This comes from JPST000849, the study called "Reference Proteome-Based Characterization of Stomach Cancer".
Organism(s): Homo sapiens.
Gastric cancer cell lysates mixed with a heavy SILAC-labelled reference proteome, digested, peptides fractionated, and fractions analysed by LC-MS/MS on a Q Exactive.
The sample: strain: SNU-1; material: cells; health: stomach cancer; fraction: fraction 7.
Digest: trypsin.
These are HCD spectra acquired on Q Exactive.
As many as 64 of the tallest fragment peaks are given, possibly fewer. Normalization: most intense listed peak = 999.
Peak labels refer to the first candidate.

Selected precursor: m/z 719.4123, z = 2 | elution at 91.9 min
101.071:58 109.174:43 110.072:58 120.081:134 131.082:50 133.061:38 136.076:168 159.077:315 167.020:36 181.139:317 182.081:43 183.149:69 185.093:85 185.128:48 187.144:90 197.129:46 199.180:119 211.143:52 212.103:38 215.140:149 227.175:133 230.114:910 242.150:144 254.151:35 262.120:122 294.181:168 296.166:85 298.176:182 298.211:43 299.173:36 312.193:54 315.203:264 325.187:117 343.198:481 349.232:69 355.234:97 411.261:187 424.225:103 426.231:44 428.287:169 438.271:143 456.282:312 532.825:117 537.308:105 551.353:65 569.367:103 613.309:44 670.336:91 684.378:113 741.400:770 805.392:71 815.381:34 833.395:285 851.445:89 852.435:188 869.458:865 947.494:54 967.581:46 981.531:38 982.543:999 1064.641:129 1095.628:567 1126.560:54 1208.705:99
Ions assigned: 181.139 y1 +R[+6.0201]; 296.166 y2 +D; 424.225 y3 +Q; 537.308 y4 +I; 684.378 y5 +F; 741.400 y6 +G; 869.458 y7 +Q; 982.543 y8 +L; 1095.628 y9 +L; 1208.705 y10 +L; 159.077 b2 +TG; 230.114 b3 +A; 343.198 b4 +L; 456.282 b5 +L; 569.367 b6 +L; 851.445 y7-18; 852.435 y7-17; 426.231 y7-18^2; 212.103 b3-18; 325.187 b4-18; 438.271 b5-18; 551.353 b6-18; 131.082 a2; 315.203 a4; 428.287 a5; 185.128 int AL; 199.180 int LL-28; 227.175 int LL; 242.150 int LQ; 298.211 int ALL; 299.173 int LQG; 355.234 int LLQ; 101.071 immonium Q; 120.081 immonium F
Assignment: TGALLLQGFIQDR[+6.0201]
Conf.: almost certain, 99%
PTMs: a heavy SILAC label on R13
Calculated mass: 1436.8083 Da
Backbone bonds with an ion: 11 of 12
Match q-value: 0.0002
Protein match: Apoptosis regulator BAX (BAX, Q07812)
Position in protein: 22-34
Protein's organism: Homo sapiens
Measured neutral mass: 1436.810 Da
Residues whose order the peaks leave open: T1-G2